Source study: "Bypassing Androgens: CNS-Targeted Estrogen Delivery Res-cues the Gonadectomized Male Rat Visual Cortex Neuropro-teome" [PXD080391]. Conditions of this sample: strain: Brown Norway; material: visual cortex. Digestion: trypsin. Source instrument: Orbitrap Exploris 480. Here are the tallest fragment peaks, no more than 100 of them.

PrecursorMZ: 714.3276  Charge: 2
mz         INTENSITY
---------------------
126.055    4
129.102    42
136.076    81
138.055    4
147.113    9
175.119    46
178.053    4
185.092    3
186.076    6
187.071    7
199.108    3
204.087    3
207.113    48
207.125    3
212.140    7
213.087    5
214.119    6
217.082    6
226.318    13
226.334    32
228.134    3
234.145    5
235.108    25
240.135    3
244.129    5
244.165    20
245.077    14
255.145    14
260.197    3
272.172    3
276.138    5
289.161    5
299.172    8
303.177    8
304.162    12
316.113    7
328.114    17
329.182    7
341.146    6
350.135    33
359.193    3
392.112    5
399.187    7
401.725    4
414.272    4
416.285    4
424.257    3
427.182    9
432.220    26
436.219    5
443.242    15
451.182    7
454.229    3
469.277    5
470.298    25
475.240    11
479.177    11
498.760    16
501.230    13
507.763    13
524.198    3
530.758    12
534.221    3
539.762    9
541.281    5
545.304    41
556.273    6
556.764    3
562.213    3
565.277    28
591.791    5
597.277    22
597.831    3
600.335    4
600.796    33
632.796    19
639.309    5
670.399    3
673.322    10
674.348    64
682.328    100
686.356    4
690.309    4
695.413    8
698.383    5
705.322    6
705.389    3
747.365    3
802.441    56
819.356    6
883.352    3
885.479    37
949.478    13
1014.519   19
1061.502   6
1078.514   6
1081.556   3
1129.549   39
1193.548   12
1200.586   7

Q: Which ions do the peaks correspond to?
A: 175.119: y1+ +R | 304.162: y2+ +E | 432.220: y3+ +Q | 545.304: y4+ +I | 674.348: y5+ +E | 802.441: y6+ +K | 401.725: y6++ | 949.478: y7+ +M(+15.99) | 475.240: y7++ | 1078.514: y8+ +E | 539.762: y8++ | 1193.548: y9+ +D | 597.277: y9++ | 632.796: y10++ +A | 235.108: b2+ +YA | 350.135: b3+ +D | 479.177: b4+ +E | 883.352: b7+ +M(+15.99)KE | 885.479: y7-CH4SO+ | 443.242: y7-CH4SO++ | 1014.519: y8-CH4SO+ | 1061.502: y8-NH3+ | 507.763: y8-CH4SO++ | 530.758: y8-H2O++ | 1129.549: y9-CH4SO+ | 565.277: y9-CH4SO++ | 1200.586: y10-CH4SO+ | 600.796: y10-CH4SO++ | 562.213: b5-CH4SO+ | 690.309: b6-CH4SO+ | 819.356: b7-CH4SO+ | 207.113: a2+ | 451.182: a4+ | 682.328: parent-CH4SO++ | 705.322: parent-H2O++ | 187.071: AD internal | 217.082: DE-CO internal | 245.077: DE internal | 276.138: M(+15.99)K internal | 316.113: ADE internal | 392.112: DEM(+15.99) internal | 534.221: EM(+15.99)KE internal | 136.076: immonium Y

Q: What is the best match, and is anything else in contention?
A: YADEM(+15.99)KEIQER
How sure: 99%